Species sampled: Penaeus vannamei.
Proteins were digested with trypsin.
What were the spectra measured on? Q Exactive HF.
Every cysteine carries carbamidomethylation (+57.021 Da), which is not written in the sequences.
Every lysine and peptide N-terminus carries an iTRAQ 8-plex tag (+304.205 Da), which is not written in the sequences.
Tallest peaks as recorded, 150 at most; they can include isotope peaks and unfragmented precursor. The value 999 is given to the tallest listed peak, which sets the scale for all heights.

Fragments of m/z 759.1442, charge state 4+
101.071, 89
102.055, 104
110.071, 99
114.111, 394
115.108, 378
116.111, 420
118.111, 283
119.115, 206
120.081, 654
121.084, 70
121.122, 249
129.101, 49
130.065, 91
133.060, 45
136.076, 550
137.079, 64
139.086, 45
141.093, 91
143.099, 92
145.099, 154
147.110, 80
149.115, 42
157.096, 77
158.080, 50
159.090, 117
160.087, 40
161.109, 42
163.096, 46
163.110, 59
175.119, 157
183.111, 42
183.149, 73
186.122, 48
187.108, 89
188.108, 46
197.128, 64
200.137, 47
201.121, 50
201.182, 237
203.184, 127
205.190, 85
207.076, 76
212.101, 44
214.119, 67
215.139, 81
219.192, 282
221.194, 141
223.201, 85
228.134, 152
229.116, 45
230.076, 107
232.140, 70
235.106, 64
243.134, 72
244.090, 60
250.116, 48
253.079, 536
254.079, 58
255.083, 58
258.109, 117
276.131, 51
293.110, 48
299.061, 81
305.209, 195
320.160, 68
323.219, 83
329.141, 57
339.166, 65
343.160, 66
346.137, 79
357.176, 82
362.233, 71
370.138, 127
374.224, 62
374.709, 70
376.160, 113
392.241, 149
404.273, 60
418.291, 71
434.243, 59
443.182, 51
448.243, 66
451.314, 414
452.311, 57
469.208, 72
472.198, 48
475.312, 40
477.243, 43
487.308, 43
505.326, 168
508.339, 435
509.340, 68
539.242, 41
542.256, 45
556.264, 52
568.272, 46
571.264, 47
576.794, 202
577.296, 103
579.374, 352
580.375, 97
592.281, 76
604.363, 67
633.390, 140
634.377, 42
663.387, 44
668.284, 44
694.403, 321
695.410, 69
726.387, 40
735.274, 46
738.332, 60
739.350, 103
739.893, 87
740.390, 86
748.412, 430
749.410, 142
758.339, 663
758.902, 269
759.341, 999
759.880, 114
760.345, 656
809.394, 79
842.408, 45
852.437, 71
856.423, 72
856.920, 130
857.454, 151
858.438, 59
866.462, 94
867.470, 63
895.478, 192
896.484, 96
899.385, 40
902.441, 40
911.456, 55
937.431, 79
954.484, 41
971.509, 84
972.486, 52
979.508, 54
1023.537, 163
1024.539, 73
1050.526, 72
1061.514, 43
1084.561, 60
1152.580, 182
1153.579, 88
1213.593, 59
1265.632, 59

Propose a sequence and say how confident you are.
SIQDFQELNVDNIELNYDAGK (confidence 0.99)

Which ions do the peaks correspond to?
451.314 y1+, 508.339 y2+, 579.374 y3+, 694.403 y4+, 857.454 y5+, 971.509 y6+, 392.241 b1+, 505.326 b2+, 633.390 b3+, 748.412 b4+, 895.478 b5+, 1023.537 b6+, 1152.580 b7+, 954.484 y6-NH3+, 477.243 y6-H2O++, 1061.514 y16-NH3++, 487.308 b2-H2O+, 244.090 internal DAG, 343.160 internal DNI, 357.176 internal IQD, 472.198 internal DNIE, 101.071 imm Q, 102.055 imm E, 136.076 imm Y, 305.209 tag ion, 114.111 reporter, 115.108 reporter, 116.111 reporter, 118.111 reporter, 119.115 reporter, 121.122 reporter, 137.079 imm Y isotope, 509.340 y2+ isotope, 580.375 y3+ isotope, 695.410 y4+ isotope, 749.410 b4+ isotope, 896.484 b5+ isotope, 1024.539 b6+ isotope, 1153.579 b7+ isotope

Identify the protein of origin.
Fibronectin type-III domain-containing protein (C7M84_009145, A0A3R7PHX2), residues 1442 to 1462.

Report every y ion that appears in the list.
y1, y2, y3, y4, y5 and y6.